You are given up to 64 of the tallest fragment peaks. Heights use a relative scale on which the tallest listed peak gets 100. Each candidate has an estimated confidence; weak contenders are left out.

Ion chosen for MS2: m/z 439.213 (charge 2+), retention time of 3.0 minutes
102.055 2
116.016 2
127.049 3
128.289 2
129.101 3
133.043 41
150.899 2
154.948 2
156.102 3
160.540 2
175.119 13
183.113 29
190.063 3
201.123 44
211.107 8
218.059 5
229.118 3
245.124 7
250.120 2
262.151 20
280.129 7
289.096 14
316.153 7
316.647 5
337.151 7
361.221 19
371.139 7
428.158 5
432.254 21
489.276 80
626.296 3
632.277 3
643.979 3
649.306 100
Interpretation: EVC[+57.0215]GAVSR
Est. probability: 0.99
Mods: carbamidomethylation on C3
Elemental formula: C34H60N12O13S
Theoretical neutral mass: 876.4124 Da
Explained intensity: 85%
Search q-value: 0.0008
Observed mass: 876.411 Da
Stretches of unproven order: E1-V2
Explained peaks:
175.119 y_1
262.151 y_2
361.221 y_3
432.254 y_4
489.276 y_5
649.306 y_6
229.118 b_2
245.124 y_2-17
632.277 y_6-17
316.153 y_6-18(2+)
316.647 y_6-17(2+)
211.107 b_2-18
371.139 b_3-18
428.158 b_4-18
102.055 a_1
201.123 a_2
190.063 internal C[+57.0215]G-28
218.059 internal C[+57.0215]G
289.096 internal C[+57.0215]GA
133.043 C(cam) immonium

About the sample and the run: Protease: trypsin. Source instrument: Orbitrap Fusion Lumos.